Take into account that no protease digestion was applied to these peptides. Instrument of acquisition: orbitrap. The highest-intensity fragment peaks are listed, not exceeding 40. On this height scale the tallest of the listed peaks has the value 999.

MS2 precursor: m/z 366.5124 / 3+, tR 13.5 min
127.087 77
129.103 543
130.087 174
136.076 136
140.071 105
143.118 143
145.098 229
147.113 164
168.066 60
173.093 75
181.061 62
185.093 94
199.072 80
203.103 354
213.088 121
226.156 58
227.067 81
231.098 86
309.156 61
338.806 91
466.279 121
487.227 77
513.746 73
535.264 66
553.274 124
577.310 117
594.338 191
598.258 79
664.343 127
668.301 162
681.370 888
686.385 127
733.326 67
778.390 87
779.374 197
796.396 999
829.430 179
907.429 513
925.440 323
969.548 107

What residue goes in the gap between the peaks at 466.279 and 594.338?
The interval measures 128.059 and matches glutamine (Q), residue mass 128.059.

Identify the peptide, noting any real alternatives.
ATEDSQRYK
Match confidence: high, 99%
Other possibilities: -

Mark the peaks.
* 129.103 = y1-H2O
* 130.087 = y1-NH3
* 136.076 = imm. Y
* 145.098 = a2
* 147.113 = y1
* 173.093 = b2
* 203.103 = internal-TE-CO
* 213.088 = internal-TE-H2O
* 231.098 = internal-TE
* 466.279 = y3
* 487.227 = internal-DSQR
* 513.746 = y8(2+)
* 535.264 = internal-SQRY
* 577.310 = y4-NH3
* 594.338 = y4
* 664.343 = y5-NH3
* 681.370 = y5
* 778.390 = y6-H2O
* 779.374 = y6-NH3
* 796.396 = y6
* 907.429 = y7-H2O
* 925.440 = y7

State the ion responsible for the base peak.
At m/z 796.396 the ion is y6, which denotes the last 6 residues (DSQRYK), charge 1+.

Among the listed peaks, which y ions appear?
y1, y3, y4, y5, y6, y7 and y8.

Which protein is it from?
Protein yippee-like 5 (YPEL5, P62699), residues 87 to 95.

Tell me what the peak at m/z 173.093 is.
The ion at m/z 173.093 is b2, corresponding to the first 2 residues (AT), charge 1+.